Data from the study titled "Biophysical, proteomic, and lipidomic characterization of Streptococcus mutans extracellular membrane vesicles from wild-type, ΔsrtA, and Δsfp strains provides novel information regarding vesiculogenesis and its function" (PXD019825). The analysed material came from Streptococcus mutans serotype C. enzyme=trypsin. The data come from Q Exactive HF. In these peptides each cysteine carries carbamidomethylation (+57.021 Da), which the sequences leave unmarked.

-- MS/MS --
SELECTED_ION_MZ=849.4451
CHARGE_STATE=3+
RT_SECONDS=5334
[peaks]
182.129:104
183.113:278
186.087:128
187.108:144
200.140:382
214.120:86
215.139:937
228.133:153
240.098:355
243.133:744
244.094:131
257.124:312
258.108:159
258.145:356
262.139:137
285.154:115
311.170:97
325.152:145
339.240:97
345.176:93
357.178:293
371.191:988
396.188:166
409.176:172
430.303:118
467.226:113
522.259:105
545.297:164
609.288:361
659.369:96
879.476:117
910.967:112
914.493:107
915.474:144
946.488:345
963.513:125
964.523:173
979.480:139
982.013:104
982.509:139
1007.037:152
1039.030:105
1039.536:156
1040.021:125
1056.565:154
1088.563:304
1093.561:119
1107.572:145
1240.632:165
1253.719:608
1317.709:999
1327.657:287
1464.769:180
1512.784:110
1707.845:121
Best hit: IEQVNAALDQFPLKEQISLM(+15.99)DK (0.99)
Chemical formula: C112H184N28O37S
Calculated mass: 2545.3098 Da
Intensity explained: 75%
Bonds covered: 15 of 21
Taxon: Streptococcus mutans
Observed mass: 2545.313 Da
Order taken from the database: I1-E2, D9-Q10, P12-L13, E15-I17, D21-K22
Interpreted peaks:
  262.139 y2
  409.176 y3
  522.259 y4
  609.288 y5
  979.480 y8
  1107.572 y9
  1317.709 y11
  659.369 y11^2+
  1464.769 y12
  1707.845 y14
  910.967 y15^2+
  946.488 y16^2+
  982.013 y17^2+
  1039.030 y18^2+
  1088.563 y19^2+
  243.133 b2
  371.191 b3
  345.176 y3-CH4SO
  915.474 y8-CH4SO
  914.493 y16-CH4SO^2+
  1007.037 y18-CH4SO^2+
  1056.565 y19-CH4SO^2+
  215.139 a2
  186.087 NA internal
  200.140 QV-CO internal
  214.120 VN internal
  228.133 QV internal
  240.098 EQ-H2O internal
  244.094 DQ internal
  257.124 NAA internal
  258.108 EQ internal
  258.145 KE internal
  285.154 VNA internal
  339.240 PLK internal
  357.178 EQV internal
  982.509 y17^2+ isotope
  1039.536 y18^2+ isotope